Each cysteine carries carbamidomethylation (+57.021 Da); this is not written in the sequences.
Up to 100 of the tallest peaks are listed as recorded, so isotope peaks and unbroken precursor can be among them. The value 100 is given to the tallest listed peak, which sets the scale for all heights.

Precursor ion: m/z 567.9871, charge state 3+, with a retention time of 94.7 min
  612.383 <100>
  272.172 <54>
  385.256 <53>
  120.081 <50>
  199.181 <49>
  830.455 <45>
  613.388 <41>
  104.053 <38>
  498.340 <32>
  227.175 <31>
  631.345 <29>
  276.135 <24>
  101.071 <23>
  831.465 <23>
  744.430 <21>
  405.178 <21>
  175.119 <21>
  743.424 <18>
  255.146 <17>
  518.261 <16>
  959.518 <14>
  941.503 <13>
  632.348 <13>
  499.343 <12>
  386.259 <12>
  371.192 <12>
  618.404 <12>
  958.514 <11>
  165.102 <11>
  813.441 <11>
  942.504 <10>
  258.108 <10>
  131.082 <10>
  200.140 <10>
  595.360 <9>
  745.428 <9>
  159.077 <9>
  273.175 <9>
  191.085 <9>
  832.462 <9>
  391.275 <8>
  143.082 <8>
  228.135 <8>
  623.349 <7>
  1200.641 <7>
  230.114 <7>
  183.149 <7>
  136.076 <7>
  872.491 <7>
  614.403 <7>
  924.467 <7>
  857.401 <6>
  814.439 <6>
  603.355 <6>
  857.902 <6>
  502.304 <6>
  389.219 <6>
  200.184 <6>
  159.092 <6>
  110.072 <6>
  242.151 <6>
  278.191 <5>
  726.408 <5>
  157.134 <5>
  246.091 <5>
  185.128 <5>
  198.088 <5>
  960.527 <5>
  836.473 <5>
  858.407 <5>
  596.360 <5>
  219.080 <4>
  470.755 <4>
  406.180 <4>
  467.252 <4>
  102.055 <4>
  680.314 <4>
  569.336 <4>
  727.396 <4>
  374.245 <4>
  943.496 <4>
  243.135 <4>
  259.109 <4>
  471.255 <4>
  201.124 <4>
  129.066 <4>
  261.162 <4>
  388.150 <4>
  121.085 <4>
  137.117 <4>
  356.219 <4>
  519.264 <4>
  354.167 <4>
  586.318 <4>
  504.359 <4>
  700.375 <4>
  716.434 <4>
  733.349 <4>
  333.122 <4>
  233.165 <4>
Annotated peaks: 101.071 (imm. Q); 102.055 (imm. E); 104.053 (imm. M); 120.081 (imm. F); 121.085 (imm. F isotope); 175.119 (y1); 191.085 (int SM-CO); 199.181 (a2); 200.140 (int NI-CO); 200.184 (a2 isotope); 219.080 (int SM); 227.175 (b2); 228.135 (int NI); 230.114 (int QE-CO); 233.165 (int LF-CO); 242.151 (int LQ); 243.135 (int EL); 246.091 (int MN); 255.146 (y2-NH3); 258.108 (int QE); 259.109 (int QE isotope); 261.162 (int LF); 272.172 (y2); 273.175 (y2 isotope); 276.135 (int FQ); 333.122 (int SMN); 371.192 (int QEL); 374.245 (b3); 385.256 (y3); 386.259 (y3 isotope); 389.219 (int LFQ); 405.178 (int FQE); 406.180 (int FQE isotope); 470.755 (y8-H2O^2); 471.255 (y8-H2O^2 isotope); 498.340 (y4); 499.343 (y4 isotope); 502.304 (b4); 518.261 (int LFQE); 519.264 (int LFQE isotope); 595.360 (y5-NH3); 596.360 (y5-NH3 isotope); 612.383 (y5); 613.388 (y5 isotope); 631.345 (b5); 632.348 (b5 isotope); 716.434 (a6); 743.424 (y6); 744.430 (b6); 745.428 (b6 isotope); 830.455 (y7); 831.465 (y7 isotope); 832.462 (y7 2nd isotope); 872.491 (b7); 941.503 (b8-H2O); 942.504 (b8-H2O isotope); 958.514 (y8); 959.518 (b8); 960.527 (b8 isotope); 1200.641 (y10)
ID: LLFQELQSMNIIPR
P(correct): 99%
Other candidates: nothing close
Mods: none | Theoretical neutral mass: 1700.9284 Da | Error: +6.5 ppm | Cleavages seen: 12 of 13 | Source protein: DNA-directed RNA polymerase III subunit RPC2 (POLR3B, Q9NW08) | Residues: 1112-1125 | Taxon: Homo sapiens | Neutral mass: 1700.939 Da | Order not shown by the fragments: none

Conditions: This sample is of Homo sapiens origin. Recorded for this sample: extract: whole proteome; method: triplex SILAC (light/medium/heavy), basic reversed-phase fractionation, Q Exactive; silac mix: light DMSO, medium lenalidomide 1 uM, heavy lenalidomide 10 uM; fraction: 10. The peptides come from proteins digested with trypsin. Fragmented using HCD.